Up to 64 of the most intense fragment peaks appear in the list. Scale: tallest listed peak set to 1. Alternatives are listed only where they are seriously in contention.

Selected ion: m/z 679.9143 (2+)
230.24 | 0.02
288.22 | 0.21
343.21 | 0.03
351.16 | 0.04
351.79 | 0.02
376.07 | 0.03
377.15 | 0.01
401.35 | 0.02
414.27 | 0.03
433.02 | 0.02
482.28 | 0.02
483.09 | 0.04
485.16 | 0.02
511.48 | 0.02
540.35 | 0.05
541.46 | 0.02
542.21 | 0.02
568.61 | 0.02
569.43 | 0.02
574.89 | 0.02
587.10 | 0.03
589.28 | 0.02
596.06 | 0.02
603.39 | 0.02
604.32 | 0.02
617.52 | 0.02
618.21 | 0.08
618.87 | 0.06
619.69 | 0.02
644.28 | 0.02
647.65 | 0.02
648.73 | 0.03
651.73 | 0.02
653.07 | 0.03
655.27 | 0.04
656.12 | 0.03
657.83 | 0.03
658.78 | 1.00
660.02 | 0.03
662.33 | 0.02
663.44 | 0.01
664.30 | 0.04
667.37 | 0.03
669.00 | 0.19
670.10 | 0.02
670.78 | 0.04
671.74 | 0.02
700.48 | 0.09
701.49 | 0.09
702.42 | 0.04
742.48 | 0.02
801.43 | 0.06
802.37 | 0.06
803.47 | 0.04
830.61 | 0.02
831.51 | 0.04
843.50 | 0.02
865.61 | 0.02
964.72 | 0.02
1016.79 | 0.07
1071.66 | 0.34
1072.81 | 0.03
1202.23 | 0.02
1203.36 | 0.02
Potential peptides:
* (tmt)-IAASK(ac)TIDIR (0.95)
Modified residues: a TMT 6/10/11-plex tag on the N-terminus and acetylation on K5
Molecular formula: C57[13C]4H108N15[15N]O18
Monoisotopic mass: 1357.8132 Da
Error: +0.6 ppm
Bond coverage: 6 of 9
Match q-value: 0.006
Source protein: Origin recognition complex subunit 1 (ORC1, Q13415)
Observed mass: 1357.814 Da
Annotation:
288.22	y2 +IR
1016.79	y9
343.21	b1 +(tmt)-I
414.27	b2 +A
485.16	b3 +A
742.48	b5 +SK(ac)
843.50	b6 +T
1071.66	b8 +ID
1072.81	b8 isotope

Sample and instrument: Sample source (organism): Homo sapiens. The digesting enzyme was trypsin. How were the spectra acquired? On Orbitrap Fusion, using CID. Fragment m/z values are accurate only to about 0.5.